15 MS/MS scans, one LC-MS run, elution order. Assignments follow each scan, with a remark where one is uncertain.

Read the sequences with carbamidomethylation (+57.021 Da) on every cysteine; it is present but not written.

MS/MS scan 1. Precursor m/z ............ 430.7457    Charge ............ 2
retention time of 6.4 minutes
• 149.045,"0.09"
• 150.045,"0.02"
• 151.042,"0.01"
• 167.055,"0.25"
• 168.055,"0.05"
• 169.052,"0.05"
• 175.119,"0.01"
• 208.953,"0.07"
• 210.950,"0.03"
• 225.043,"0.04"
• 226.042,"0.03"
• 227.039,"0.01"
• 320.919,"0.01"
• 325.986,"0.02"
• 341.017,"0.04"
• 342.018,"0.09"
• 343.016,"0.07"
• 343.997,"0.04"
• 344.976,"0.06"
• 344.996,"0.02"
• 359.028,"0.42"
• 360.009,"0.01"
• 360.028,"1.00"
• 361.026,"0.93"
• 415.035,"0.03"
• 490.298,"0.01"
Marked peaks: 490.298 = y3
Peptide matches:
- ADALKTK(+114.04)	35%
- ADALK(+114.04)TK	20%
- something unlisted	45%
These differ only in where the modification sits.

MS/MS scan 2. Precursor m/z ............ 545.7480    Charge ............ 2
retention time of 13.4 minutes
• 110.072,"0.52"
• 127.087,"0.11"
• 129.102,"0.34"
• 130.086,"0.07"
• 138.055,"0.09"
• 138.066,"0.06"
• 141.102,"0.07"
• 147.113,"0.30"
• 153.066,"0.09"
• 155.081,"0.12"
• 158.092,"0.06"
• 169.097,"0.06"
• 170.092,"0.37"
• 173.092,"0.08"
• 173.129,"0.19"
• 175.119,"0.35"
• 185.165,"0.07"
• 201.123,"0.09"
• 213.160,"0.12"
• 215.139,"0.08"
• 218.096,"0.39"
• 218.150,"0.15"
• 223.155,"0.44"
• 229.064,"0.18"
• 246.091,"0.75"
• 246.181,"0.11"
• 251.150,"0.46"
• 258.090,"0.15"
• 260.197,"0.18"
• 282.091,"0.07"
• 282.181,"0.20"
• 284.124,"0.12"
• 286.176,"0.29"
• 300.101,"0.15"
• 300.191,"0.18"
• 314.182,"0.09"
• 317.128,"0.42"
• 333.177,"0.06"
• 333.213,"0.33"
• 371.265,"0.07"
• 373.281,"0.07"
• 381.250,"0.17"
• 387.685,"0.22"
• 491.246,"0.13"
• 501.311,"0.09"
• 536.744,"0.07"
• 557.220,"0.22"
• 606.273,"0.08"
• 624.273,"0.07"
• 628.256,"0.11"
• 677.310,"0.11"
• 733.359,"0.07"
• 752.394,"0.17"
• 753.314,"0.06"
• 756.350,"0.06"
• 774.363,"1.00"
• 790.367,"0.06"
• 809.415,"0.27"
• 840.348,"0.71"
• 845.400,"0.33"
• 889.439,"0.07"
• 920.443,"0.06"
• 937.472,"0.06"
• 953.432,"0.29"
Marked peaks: 147.113 = y1, 218.150 = y2, 333.177 = y3, 491.246 = y5, 606.273 = y6, 677.310 = y7, 774.363 = y8, 387.685 = y8++, 845.400 = y9, 246.091 = b2, 317.128 = b3, 129.102 = y1-H2O, 130.086 = y1-NH3, 201.123 = y2-NH3, 756.350 = y8-H2O, 229.064 = b2-NH3, 300.101 = b3-NH3, 218.096 = a2, 536.744 = precursor-H2O++, 284.124 = int PAD, 557.220 = int PADSAD
Peptide matches:
- NMAPADSADAK	99%
Precursor mass error: +4.9 ppm | Intensity explained: 42% | Protein's organism: Phaffia rhodozyma

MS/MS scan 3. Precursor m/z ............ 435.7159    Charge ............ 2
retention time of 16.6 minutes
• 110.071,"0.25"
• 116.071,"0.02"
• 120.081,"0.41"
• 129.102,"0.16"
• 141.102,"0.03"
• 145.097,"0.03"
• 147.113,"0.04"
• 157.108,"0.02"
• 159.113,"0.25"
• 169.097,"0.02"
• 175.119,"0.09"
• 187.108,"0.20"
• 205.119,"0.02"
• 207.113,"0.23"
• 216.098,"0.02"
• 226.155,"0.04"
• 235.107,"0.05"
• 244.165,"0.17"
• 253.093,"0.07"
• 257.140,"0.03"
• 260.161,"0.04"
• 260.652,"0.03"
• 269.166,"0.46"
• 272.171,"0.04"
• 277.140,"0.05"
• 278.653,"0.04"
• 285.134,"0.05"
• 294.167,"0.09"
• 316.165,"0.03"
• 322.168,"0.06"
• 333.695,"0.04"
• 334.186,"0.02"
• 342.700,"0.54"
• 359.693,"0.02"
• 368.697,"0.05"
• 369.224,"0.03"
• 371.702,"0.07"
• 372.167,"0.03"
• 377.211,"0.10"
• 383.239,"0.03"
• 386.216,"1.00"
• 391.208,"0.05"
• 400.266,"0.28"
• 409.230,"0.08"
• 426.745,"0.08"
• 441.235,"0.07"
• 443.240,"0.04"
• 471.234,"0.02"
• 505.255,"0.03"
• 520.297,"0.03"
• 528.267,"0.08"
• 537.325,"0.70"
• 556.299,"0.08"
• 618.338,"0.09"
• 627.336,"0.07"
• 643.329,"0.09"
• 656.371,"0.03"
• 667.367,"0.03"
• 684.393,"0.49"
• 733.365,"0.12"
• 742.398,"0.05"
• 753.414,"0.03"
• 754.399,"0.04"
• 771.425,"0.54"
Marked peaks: 175.119 = y1, 505.255 = y4, 618.338 = y5, 733.365 = y6, 253.093 = b2, 157.108 = y1-H2O, 110.071 = imm(H)
Peptide matches:
- HDLAQMR	90%
Precursor mass error: -0.6 ppm | Intensity explained: 8% | Protein's organism: Phaffia rhodozyma

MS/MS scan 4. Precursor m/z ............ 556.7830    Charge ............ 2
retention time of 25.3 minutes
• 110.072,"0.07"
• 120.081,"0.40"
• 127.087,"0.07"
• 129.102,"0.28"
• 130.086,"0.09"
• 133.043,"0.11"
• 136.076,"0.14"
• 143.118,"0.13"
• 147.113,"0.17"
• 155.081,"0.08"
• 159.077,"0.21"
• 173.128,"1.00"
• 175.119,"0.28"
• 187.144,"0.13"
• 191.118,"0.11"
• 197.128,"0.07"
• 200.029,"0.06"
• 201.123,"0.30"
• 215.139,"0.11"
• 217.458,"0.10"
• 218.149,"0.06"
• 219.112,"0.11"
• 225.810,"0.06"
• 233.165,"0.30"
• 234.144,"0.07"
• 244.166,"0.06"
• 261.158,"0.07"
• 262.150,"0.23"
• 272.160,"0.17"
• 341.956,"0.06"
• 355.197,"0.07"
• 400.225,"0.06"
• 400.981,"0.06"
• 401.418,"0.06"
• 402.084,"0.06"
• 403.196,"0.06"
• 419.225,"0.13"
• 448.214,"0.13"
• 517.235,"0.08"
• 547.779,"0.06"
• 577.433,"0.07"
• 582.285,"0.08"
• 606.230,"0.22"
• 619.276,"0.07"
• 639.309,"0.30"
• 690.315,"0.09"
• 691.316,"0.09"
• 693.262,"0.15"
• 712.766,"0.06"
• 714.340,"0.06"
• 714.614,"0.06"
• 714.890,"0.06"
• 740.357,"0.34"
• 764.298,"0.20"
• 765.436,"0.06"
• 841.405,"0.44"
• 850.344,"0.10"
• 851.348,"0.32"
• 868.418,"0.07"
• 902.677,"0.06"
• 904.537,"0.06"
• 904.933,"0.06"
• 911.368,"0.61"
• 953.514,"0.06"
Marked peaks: 147.113 = y1, 234.144 = y2, 419.225 = y4, 582.285 = y5, 639.309 = y6, 740.357 = y7, 841.405 = y8, 159.077 = b2, 272.160 = b3, 129.102 = y1-H2O, 130.086 = y1-NH3, 355.197 = b4-H2O, 244.166 = a3, 547.779 = precursor-H2O++, 136.076 = imm(Y)
Peptide matches:
- TGLTTGYGQSK	99%
Precursor mass error: +0.4 ppm | Intensity explained: 27% | Protein's organism: Phaffia rhodozyma

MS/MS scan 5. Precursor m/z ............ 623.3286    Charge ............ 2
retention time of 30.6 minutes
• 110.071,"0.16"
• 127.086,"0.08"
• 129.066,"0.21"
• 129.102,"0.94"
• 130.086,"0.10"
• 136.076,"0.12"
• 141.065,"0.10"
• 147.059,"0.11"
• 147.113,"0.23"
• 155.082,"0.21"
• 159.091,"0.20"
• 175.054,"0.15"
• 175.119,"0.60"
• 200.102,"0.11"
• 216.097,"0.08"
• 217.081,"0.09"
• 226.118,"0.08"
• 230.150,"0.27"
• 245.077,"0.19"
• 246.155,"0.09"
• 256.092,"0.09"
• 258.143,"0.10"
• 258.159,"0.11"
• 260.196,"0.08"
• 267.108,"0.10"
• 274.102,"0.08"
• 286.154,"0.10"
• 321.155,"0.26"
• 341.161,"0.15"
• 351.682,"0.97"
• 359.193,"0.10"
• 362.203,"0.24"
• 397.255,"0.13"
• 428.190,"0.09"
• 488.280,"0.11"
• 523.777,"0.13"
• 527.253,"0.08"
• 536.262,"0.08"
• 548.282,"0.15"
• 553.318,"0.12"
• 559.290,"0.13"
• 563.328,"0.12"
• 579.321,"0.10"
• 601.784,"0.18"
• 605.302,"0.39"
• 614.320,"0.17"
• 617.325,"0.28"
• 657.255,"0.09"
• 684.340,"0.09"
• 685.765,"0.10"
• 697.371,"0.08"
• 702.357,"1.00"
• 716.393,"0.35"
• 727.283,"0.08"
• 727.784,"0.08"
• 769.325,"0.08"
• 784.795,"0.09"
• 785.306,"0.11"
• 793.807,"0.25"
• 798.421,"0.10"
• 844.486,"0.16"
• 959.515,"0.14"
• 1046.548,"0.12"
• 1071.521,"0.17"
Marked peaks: 175.119 = y1, 488.280 = y4, 617.325 = y5, 716.393 = y6, 844.486 = y7, 959.515 = y8, 1046.548 = y9, 523.777 = y9++, 559.290 = y10++, 129.066 = b2, 200.102 = b3, 1071.521 = b11, 536.262 = b11++, 286.154 = y2-H2O, 614.320 = precursor-H2O++, 256.092 = int ASD-H2O, 274.102 = int ASD
Peptide matches:
- GAASDKVEALER	99%
Precursor mass error: +5.3 ppm | Intensity explained: 26% | Protein's organism: Phaffia rhodozyma

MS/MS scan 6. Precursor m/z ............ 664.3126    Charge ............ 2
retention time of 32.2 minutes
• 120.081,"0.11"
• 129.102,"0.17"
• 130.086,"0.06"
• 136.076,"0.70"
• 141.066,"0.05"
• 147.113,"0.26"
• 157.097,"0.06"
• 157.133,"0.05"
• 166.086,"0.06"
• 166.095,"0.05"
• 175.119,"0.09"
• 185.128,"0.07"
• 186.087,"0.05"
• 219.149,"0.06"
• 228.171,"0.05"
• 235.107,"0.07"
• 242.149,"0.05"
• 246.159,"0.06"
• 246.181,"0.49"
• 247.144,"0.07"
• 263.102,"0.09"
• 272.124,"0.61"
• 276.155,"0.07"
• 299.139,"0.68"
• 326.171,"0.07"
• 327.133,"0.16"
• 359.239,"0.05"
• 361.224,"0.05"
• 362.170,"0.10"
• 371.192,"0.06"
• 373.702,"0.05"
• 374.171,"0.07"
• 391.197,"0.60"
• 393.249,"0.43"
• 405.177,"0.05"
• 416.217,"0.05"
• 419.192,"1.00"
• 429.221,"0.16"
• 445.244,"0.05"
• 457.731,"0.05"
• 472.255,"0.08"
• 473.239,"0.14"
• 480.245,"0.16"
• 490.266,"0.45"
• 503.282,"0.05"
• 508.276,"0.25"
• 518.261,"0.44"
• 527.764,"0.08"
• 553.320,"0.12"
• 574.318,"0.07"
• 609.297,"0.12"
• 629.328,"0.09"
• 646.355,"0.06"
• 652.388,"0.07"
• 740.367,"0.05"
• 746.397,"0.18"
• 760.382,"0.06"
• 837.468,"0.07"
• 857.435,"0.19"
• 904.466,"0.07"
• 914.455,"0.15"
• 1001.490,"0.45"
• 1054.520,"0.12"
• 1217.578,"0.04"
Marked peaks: 147.113 = y1, 246.181 = y2, 503.282 = y4, 574.318 = y5, 760.382 = y7, 857.435 = y8, 429.221 = y8++, 914.455 = y9, 457.731 = y9++, 1001.490 = y10, 327.133 = b2, 129.102 = y1-H2O, 130.086 = y1-NH3, 228.171 = y2-H2O, 299.139 = a2, 405.177 = int YSGP, 136.076 = imm(Y)
Peptide matches:
- YYSGPGEAQEVK	99%
Precursor mass error: +1.1 ppm | Intensity explained: 36% | Protein's organism: Phaffia rhodozyma

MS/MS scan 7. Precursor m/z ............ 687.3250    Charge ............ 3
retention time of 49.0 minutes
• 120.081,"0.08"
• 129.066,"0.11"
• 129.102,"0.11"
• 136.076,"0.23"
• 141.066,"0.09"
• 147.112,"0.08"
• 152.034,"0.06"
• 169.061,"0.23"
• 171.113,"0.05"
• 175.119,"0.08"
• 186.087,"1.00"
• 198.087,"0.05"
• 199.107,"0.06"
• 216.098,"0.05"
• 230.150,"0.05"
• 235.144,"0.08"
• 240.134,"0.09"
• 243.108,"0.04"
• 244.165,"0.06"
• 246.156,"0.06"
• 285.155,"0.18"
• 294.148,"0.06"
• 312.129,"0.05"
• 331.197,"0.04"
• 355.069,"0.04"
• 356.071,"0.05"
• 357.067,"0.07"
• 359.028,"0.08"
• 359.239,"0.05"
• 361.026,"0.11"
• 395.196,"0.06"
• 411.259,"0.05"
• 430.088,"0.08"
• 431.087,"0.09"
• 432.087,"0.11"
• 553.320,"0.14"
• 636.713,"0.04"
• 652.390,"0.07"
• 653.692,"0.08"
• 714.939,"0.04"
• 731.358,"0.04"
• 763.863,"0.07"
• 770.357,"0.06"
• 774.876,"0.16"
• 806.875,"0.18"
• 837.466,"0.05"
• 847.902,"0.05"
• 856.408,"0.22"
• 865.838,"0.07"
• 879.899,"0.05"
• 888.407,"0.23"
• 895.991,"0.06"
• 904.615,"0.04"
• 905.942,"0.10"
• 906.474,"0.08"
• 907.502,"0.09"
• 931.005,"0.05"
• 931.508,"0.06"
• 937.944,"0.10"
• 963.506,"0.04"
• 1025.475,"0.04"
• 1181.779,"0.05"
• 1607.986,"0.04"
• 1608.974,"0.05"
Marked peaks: 147.112 = y1, 294.148 = y2, 395.196 = y3, 770.357 = y6, 1025.475 = y9, 806.875 = y14++, 888.407 = y15++, 937.944 = y16++, 186.087 = b2, 285.155 = b3, 129.102 = y1-H2O, 230.150 = y2-CH4SO, 331.197 = y3-CH4SO, 774.876 = y14-CH4SO++, 856.408 = y15-CH4SO++, 879.899 = y15-NH3++, 905.942 = y16-CH4SO++, 169.061 = b2-NH3, 171.113 = int TP-CO, 199.107 = int TP, 120.081 = imm(F), 136.076 = imm(Y)
Peptide matches:
- GQVYSSEQRPGTPMFTM(+15.99)K	90%
Precursor mass error: +1.4 ppm | Intensity explained: 55% | Protein's organism: Phaffia rhodozyma

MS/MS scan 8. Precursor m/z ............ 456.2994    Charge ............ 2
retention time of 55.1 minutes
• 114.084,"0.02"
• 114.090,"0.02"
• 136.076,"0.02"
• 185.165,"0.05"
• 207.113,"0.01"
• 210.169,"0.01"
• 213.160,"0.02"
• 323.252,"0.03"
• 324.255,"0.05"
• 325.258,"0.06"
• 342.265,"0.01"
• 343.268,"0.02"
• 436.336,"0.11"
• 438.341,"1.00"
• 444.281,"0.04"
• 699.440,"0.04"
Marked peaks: 444.281 = y4, 699.440 = y7, 213.160 = b2, 185.165 = a2
Peptide matches:
- IVAALPTVK	90%
Precursor mass error: -1.0 ppm | Intensity explained: 10% | Protein's organism: Phaffia rhodozyma

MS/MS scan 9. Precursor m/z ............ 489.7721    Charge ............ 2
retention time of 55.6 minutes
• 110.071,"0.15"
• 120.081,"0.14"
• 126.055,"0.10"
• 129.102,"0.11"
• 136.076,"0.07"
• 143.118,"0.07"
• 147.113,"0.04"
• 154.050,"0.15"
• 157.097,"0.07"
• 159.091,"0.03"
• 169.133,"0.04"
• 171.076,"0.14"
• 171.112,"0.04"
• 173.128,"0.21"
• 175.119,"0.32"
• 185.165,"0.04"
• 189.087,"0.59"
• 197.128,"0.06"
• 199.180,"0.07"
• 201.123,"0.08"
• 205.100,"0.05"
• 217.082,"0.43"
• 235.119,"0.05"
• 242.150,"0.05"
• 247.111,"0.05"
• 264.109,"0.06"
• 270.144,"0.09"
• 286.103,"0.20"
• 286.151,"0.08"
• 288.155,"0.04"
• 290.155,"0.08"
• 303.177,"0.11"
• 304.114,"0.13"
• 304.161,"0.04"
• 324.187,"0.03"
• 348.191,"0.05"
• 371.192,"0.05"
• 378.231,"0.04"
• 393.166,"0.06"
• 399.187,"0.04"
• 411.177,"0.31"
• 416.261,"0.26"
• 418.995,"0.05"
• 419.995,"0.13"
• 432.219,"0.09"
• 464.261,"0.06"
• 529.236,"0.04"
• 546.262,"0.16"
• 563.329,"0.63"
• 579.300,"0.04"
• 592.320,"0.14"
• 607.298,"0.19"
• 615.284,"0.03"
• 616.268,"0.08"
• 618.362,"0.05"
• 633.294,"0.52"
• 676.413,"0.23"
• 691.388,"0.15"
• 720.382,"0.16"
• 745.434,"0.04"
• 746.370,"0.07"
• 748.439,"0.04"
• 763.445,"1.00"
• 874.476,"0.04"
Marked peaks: 175.119 = y1, 464.261 = y4, 592.320 = y5, 691.388 = y6, 288.155 = b3, 874.476 = y8-NH3, 270.144 = b3-H2O, 120.081 = imm(F)
Peptide matches:
- SSIVQAAFR	90%
Precursor mass error: +0.2 ppm | Intensity explained: 11% | Protein's organism: Phaffia rhodozyma
Probably co-isolated: SESLFLQR, 2+, precursor 490.26. Ions: 217.082 = b2, 303.177 = y2, 304.114 = b3, 416.261 = y3, 563.329 = y4, 676.413 = y5, 763.445 = y6

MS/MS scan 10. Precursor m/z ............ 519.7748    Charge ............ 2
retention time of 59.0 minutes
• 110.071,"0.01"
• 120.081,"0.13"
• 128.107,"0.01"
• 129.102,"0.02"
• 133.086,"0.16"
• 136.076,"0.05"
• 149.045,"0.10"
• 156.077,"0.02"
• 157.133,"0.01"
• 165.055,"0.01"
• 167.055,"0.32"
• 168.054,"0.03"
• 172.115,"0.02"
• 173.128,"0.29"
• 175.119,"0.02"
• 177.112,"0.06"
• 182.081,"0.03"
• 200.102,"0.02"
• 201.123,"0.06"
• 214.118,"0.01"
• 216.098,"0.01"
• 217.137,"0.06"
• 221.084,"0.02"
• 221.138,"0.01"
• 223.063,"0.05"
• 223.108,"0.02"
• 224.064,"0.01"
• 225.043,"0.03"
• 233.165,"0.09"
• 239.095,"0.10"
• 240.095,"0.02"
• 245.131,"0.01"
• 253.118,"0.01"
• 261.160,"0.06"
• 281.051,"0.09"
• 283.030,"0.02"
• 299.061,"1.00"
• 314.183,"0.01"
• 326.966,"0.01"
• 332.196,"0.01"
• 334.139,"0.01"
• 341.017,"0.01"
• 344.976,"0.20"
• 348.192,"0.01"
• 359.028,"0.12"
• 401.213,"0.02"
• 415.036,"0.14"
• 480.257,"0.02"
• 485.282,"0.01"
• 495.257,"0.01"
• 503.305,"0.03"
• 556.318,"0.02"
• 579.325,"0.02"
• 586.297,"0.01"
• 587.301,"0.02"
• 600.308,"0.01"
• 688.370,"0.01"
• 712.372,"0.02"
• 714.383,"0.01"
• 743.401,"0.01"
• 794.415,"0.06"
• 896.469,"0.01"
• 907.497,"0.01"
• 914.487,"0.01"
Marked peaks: 175.119 = y1, 480.257 = y4, 579.325 = y5, 794.415 = y7, 907.497 = y8, 245.131 = b2, 217.137 = a2, 120.081 = imm(F)
Peptide matches:
- MLSQVFGTR	90%
Precursor mass error: +2.2 ppm | Intensity explained: 9% | Protein's organism: Phaffia rhodozyma

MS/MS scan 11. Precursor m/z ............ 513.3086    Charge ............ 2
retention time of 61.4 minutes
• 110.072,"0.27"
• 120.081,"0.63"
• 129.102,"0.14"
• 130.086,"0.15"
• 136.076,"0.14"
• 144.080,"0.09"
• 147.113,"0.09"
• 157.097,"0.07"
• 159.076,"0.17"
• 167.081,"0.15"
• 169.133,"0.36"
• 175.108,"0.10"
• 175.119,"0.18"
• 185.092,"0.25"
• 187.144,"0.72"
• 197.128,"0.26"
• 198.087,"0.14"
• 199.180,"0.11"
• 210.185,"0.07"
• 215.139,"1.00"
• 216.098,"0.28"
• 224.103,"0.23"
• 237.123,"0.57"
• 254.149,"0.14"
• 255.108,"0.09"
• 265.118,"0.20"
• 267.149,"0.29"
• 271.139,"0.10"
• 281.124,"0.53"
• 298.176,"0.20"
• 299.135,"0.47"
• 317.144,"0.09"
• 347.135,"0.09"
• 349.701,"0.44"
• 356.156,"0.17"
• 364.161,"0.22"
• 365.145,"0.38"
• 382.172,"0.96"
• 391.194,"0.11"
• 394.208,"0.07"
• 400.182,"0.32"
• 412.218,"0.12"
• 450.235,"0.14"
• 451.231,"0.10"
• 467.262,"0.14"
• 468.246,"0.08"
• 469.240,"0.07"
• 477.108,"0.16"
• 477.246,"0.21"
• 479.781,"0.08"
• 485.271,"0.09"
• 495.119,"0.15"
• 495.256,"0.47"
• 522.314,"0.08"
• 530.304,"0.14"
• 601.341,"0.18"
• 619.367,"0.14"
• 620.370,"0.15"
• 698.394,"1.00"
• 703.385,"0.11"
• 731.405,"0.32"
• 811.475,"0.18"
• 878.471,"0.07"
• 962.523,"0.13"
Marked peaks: 175.119 = y1, 530.304 = y4, 601.341 = y5, 698.394 = y6, 349.701 = y6++, 811.475 = y7, 215.139 = b2, 197.128 = b2-H2O, 187.144 = a2
Peptide matches:
- TLLPALQNR	99%
Precursor mass error: -0.3 ppm | Intensity explained: 27% | Protein's organism: Phaffia rhodozyma

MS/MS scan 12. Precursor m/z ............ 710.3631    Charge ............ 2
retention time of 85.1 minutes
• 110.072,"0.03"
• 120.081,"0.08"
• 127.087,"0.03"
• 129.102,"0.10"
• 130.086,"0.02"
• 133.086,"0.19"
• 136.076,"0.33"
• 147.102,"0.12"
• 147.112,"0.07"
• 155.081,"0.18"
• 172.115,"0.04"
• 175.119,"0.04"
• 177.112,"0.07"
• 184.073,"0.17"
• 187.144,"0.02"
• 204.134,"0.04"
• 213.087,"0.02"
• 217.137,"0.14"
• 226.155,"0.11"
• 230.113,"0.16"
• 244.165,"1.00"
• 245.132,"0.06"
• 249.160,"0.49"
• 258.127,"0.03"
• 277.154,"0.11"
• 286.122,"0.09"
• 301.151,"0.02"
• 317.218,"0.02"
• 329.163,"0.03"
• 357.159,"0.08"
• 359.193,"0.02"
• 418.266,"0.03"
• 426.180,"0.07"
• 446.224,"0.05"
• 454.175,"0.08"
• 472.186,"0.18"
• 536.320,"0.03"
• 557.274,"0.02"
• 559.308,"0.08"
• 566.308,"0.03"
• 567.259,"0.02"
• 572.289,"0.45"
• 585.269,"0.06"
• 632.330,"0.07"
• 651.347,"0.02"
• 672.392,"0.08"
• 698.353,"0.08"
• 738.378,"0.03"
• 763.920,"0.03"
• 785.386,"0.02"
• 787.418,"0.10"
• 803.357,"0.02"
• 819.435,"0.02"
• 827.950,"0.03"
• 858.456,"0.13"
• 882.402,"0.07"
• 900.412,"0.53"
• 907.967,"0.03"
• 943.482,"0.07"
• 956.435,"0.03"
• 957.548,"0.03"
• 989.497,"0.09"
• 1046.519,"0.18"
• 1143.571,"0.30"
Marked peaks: 147.112 = y1, 244.165 = y2, 359.193 = y3, 446.224 = y4, 559.308 = y5, 672.392 = y6, 787.418 = y7, 858.456 = y8, 989.497 = y9, 1046.519 = y10, 1143.571 = y11, 572.289 = y11++, 277.154 = b2, 129.102 = y1-H2O, 130.086 = y1-NH3, 226.155 = y2-H2O, 249.160 = a2, 127.087 = int PG-CO, 155.081 = int PG, 213.087 = int DP, 286.122 = int PGM, 357.159 = int PGMA, 472.186 = int PGMAD, 585.269 = int PGMADI, 136.076 = imm(Y)
Peptide matches:
- YLPGMADILSDPK	99%
Precursor mass error: +0.1 ppm | Intensity explained: 62% | Protein's organism: Phaffia rhodozyma

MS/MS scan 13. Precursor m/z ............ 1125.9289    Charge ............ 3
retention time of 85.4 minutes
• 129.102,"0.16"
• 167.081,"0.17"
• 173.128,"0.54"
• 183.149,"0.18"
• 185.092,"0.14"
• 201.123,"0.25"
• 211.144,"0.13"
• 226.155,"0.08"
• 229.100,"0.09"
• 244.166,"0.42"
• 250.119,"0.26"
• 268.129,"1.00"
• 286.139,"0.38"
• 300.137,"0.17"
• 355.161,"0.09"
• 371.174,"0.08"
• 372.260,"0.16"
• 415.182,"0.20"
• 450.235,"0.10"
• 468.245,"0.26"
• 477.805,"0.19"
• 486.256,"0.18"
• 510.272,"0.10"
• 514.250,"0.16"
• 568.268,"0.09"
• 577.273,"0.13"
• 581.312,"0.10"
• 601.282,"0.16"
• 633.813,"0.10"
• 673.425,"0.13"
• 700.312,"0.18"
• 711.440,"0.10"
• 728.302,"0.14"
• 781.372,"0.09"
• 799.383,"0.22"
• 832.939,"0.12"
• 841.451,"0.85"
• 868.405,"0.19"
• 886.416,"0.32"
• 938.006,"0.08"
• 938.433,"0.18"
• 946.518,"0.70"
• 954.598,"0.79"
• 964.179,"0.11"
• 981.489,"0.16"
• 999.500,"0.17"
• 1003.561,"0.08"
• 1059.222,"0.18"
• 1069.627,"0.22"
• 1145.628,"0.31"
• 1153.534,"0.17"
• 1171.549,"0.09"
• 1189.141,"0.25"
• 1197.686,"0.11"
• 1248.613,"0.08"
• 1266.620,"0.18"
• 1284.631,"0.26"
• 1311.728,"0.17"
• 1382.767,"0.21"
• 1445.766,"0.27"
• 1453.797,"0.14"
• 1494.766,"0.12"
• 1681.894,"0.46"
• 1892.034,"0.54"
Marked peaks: 244.166 = y2, 372.260 = y3, 673.425 = y6, 954.598 = y9, 477.805 = y9++, 1069.627 = y10, 1197.686 = y11, 1311.728 = y12, 1382.767 = y13, 1453.797 = y14, 1681.894 = y16, 841.451 = y16++, 1892.034 = y18, 946.518 = y18++, 1145.628 = y22++, 1189.141 = y23++, 1445.766 = y28++, 1059.222 = y31+++, 201.123 = b2, 486.256 = b5, 999.500 = b10, 129.102 = y1-H2O, 226.155 = y2-H2O, 832.939 = y16-NH3++, 938.006 = y18-NH3++, 468.245 = b5-H2O, 981.489 = b10-H2O, 173.128 = a2, 167.081 = int PS-H2O, 183.149 = int IP-CO, 185.092 = int PS, 211.144 = int IP, 229.100 = int PM, 268.129 = int PST-H2O, 286.139 = int PST, 300.137 = int PMA, 371.174 = int PMAA, 415.182 = int PTTD, 510.272 = int PLPMA, 514.250 = int PTTDV, 581.312 = int PLPMAA, 601.282 = int PTTDVS
Peptide matches:
- TVPSTPTTDVSPSTIPLPMAANQDPLASTLKPK	90%
Precursor mass error: +0.2 ppm | Intensity explained: 77% | Protein's organism: Phaffia rhodozyma

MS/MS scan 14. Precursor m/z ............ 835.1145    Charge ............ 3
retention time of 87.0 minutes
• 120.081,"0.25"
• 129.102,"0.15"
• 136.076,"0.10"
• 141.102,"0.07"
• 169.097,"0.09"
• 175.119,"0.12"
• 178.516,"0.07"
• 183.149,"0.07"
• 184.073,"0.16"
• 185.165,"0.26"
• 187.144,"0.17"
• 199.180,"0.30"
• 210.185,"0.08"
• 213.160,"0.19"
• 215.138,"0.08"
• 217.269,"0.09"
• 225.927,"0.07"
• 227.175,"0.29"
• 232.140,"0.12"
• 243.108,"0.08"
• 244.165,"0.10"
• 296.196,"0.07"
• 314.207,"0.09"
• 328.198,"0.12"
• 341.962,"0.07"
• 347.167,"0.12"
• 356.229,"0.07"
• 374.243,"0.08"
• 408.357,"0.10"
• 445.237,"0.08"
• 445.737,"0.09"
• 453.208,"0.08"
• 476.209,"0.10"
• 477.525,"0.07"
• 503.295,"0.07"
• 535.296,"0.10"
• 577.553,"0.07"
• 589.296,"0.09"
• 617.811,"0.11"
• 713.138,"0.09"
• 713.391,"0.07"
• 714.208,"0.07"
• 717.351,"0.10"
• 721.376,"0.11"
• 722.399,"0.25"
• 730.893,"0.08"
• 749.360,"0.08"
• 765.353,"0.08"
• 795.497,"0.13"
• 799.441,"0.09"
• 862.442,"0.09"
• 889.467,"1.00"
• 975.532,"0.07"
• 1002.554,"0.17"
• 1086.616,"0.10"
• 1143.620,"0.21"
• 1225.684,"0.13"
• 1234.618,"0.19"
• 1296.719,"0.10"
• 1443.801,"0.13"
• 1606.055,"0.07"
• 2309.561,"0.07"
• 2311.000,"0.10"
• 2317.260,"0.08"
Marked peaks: 175.119 = y1, 535.296 = y4, 721.376 = y5, 889.467 = y7, 445.237 = y7++, 1002.554 = y8, 213.160 = b2, 314.207 = b3, 296.196 = b3-H2O, 185.165 = a2, 503.295 = int FK(+114.04)I, 799.441 = int PAQFK(+114.04)I, 120.081 = imm(F), 445.737 = y7++ M+1
Peptide matches:
- IVTIM(+15.99)QNPAQFK(+114.04)IPAWFVNR	90%
Precursor mass error: +0.4 ppm | Intensity explained: 33% | Protein's organism: Phaffia rhodozyma

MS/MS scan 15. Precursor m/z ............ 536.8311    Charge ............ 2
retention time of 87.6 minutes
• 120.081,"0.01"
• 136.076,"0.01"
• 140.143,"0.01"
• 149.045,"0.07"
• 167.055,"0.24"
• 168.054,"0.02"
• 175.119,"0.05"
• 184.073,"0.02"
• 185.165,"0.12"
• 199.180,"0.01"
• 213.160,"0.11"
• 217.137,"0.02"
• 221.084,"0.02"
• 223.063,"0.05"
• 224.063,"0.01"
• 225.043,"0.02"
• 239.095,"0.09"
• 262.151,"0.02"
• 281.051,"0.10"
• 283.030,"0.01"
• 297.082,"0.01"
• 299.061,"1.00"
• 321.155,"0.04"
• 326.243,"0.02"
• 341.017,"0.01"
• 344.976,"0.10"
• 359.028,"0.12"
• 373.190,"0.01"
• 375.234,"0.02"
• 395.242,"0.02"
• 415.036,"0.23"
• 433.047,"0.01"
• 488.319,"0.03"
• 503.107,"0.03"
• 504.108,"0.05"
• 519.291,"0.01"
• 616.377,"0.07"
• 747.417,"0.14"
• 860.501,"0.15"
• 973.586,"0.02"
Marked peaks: 175.119 = y1, 262.151 = y2, 375.234 = y3, 488.319 = y4, 616.377 = y5, 747.417 = y6, 860.501 = y7, 973.586 = y8, 213.160 = b2, 326.243 = b3, 185.165 = a2, 373.190 = int IMQ
Peptide matches:
- VLIMQLLSR	99%
Precursor mass error: +0.2 ppm | Intensity explained: 24% | Protein's organism: Phaffia rhodozyma

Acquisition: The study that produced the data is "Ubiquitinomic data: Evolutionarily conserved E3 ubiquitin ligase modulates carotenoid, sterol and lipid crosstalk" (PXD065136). The origin of the sample is Phaffia rhodozyma. Experimental condition: strain: CBS 6938; material: cells; time: 12 h culture; extract: K-ε-GG ubiquitin remnant peptide enrichment. Proteins were digested with trypsin. Peptides were fragmented with HCD and the spectra were recorded on Q Exactive HF-X.